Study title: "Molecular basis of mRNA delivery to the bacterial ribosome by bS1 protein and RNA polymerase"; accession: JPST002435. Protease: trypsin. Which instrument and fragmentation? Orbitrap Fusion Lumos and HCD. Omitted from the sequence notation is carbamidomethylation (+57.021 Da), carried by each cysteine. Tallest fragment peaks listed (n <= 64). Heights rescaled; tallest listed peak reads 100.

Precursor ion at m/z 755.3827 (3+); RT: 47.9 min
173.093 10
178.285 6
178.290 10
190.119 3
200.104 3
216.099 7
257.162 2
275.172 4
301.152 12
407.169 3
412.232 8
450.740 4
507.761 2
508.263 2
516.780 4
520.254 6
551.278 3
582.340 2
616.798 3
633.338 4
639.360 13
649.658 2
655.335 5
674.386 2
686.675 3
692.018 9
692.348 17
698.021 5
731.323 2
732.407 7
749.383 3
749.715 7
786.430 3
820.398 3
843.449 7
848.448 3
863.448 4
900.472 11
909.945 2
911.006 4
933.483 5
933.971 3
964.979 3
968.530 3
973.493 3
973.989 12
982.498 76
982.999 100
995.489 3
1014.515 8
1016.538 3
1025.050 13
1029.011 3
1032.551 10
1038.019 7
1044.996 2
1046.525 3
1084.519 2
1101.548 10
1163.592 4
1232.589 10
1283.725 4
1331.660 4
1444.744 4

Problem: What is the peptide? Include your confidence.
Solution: TAQPGDHILVMSNGGFGGIHQK
Probability: 99%
Could also be: n/a

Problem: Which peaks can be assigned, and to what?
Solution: b2 (173.093); internal AQ (200.104); y2-18 (257.162); y2 (275.172); b3 (301.152); internal PGDH (407.169); y3 (412.232); y9(2+) (450.740); y10(2+) (507.761); b10-17(2+) (508.263); b10(2+) (516.780); internal PGDHI (520.254); y11(2+) (551.278); y5 (582.340); y12(2+) (616.798); internal PGDHIL (633.338); y6 (639.360); y19(3+) (655.335); y20(3+) (698.021); parent-18(3+) (749.383); parent-18(3+) M+1 (749.715); y7 (786.430); b8 (820.398); y8 (843.449); y9 (900.472); b9 (933.483); y18(2+) (933.971); y19-18(2+) (973.493); y19-17(2+) (973.989); y19(2+) (982.498); y19(2+) M+1 (982.999); b20(2+) (995.489); y10 (1014.515); b10 (1032.551); y20-17(2+) (1038.019); y20(2+) (1046.525); y11-17 (1084.519); y11 (1101.548); b11 (1163.592); y12 (1232.589); y13 (1331.660); y14 (1444.744)